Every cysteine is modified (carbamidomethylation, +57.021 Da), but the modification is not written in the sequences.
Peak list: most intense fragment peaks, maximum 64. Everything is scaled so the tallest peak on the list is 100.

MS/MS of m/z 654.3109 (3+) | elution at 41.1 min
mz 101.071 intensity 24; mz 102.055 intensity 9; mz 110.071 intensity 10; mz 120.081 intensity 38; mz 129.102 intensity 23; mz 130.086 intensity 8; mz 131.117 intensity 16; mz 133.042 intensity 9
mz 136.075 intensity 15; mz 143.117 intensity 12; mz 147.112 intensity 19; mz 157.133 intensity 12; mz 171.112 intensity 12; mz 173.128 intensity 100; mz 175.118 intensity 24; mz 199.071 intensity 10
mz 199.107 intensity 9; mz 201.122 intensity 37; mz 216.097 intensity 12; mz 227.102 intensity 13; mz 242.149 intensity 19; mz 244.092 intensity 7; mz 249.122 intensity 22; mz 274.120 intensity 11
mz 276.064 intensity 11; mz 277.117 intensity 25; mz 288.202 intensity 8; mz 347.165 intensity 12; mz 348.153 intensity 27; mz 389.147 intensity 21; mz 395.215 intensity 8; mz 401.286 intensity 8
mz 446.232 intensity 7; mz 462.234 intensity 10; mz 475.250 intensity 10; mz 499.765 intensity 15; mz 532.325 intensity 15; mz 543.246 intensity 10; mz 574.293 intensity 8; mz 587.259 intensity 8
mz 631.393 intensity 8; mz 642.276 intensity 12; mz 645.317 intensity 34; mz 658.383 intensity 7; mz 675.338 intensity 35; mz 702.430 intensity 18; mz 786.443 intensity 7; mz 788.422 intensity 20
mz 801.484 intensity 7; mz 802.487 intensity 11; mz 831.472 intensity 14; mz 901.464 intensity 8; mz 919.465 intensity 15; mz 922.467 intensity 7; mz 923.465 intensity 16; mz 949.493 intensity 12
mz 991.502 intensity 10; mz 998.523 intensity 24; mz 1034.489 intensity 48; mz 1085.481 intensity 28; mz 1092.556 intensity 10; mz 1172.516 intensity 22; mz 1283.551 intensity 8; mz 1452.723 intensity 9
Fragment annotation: 101.071: Imm-Q; 102.055: Imm-E; 110.071: Imm-H; 120.081: Imm-F; 129.102: y1-H2O; 130.086: y1-NH3; 133.042: Imm-C(cam); 147.112: y1; 173.128: a2; 201.122: b2; 348.153: internal FEA; 543.246: y9²⁺; 642.276: y11-NH3²⁺; 1085.481: y9; 1172.516: y10; 1283.551: y11-NH3
Sequence: TVFEALQSPACHENMVK (0.90)
Modifications: only the fixed ones
Formula: C84H133N23O27S2
Precursor mass error: -3.8 ppm
Protein: AP-2 complex subunit alpha (LOC116302853, A0A6P8IMR0)
Neutral mass: 1959.911 Da
Order not shown by the fragments: T1-V2, F3-Q7, P9-V16

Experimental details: The sample is from Actinia fragacea. Recorded for this sample: extract: SDT buffer protein extract, trypsin digest. The peptides come from proteins digested with trypsin. For these measurements the instrument was Q Exactive HF.